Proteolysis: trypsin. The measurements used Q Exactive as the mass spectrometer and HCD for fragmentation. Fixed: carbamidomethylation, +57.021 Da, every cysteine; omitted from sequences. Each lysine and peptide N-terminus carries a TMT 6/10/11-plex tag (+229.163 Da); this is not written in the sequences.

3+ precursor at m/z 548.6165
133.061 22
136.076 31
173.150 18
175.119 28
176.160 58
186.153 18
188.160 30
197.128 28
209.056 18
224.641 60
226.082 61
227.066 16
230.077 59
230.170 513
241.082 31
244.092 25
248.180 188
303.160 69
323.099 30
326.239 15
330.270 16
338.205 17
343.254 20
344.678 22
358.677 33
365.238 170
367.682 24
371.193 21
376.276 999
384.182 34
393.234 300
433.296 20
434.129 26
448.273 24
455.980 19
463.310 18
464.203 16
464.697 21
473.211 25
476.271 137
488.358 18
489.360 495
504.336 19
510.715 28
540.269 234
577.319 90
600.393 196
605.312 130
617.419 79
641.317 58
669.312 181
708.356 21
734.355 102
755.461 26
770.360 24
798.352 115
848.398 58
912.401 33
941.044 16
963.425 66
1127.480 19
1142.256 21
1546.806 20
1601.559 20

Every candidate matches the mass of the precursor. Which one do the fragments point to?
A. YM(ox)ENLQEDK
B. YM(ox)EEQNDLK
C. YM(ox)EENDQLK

Select C (YM(ox)EENDQLK). Ion matches (b and y): 4 for A, 6 for B and 8 for C.

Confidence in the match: 0.99
Interpreted peaks:
  136.076 immonium Y
  226.082 int EN-H2O
  230.077 int ND
  230.170 whole tag
  244.092 int EN
  365.238 a1
  376.276 y1
  393.234 b1
  476.271 b2-CH4SO
  489.360 y2
  540.269 b2
  600.393 y3-NH3
  605.312 b3-CH4SO
  617.419 y3
  641.317 a3
  669.312 b3
  734.355 b4-CH4SO
  770.360 a4
  798.352 b4
  848.398 b5-CH4SO
  912.401 b5
  963.425 b6-CH4SO